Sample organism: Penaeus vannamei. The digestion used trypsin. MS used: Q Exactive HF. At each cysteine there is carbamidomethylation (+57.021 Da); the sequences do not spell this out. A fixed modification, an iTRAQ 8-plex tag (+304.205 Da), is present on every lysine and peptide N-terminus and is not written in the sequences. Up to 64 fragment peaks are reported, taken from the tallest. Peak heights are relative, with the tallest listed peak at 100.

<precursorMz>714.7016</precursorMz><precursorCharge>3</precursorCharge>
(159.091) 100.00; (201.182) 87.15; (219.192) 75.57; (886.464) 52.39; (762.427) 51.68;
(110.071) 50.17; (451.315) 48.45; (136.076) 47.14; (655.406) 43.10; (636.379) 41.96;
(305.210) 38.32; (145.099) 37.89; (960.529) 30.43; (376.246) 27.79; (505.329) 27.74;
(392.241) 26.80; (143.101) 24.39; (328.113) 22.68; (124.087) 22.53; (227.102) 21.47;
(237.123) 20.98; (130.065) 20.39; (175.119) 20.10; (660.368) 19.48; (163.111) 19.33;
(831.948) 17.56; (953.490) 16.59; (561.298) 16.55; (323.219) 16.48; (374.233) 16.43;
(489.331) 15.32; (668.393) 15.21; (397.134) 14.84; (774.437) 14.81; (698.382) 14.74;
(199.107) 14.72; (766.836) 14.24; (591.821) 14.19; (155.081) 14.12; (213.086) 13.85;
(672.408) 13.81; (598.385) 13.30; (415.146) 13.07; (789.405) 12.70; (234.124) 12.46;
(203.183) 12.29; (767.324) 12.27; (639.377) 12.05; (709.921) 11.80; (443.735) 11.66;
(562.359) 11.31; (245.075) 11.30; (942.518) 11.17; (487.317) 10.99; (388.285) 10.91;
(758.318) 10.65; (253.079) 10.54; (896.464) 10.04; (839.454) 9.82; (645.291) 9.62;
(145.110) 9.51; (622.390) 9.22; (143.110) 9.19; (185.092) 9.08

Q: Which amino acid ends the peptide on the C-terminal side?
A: Alanine (A).

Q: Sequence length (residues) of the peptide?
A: Number of residues: 13.

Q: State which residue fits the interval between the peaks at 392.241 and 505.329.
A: Between the peaks lies a gap of 113.088, matching leucine or isoleucine (L/I), for which the residue mass is 113.084.

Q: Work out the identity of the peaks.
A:
y2 237.123
b1 392.241
b2 505.329
b3 668.393
b5 839.454
b6^2+ 636.379
b7^2+ 709.921
b8^2+ 774.437
b9^2+ 831.948
b10^2+ 896.464
b11^2+ 953.490
b2-18 487.317
immonium Y 136.076
whole tag 305.210

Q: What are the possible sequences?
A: SIYGNKFEDENFA [0.99]

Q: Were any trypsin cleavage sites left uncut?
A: The sequence shows 1: after K6.

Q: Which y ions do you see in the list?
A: y2.